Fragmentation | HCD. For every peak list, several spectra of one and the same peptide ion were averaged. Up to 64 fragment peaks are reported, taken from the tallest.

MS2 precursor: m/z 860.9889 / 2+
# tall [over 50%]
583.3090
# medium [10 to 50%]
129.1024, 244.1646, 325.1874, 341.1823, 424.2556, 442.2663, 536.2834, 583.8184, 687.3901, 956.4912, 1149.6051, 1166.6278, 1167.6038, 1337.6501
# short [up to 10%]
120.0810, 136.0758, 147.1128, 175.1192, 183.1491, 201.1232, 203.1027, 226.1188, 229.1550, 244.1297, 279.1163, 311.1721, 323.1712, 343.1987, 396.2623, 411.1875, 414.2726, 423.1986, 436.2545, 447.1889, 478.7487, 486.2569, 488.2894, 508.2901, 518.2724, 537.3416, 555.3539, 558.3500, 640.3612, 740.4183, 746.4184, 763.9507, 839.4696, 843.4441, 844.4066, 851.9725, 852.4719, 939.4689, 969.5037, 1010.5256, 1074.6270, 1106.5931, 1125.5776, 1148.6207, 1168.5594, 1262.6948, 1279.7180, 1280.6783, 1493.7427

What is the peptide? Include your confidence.
AGITVLPIPGDELGRGR (confident)

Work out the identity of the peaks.
1166.6278 → y11+
424.2556 → b5-H2O+
1149.6051 → y11-NH3+
687.3901 → y6+
583.8184 → y11++
442.2663 → b5+
956.4912 → y9+
325.1874 → b4-H2O+
852.4719 → parent-NH3++
175.1192 → y1+
1148.6207 → y11-H2O+
640.3612 → y12++
343.1987 → b4+
939.4689 → y9-NH3+
478.7487 → y9++
1279.7180 → y12+
537.3416 → b6-H2O+
555.3539 → b6+
414.2726 → a5+
558.3500 → y5+
740.4183 → y14++
1262.6948 → y12-NH3+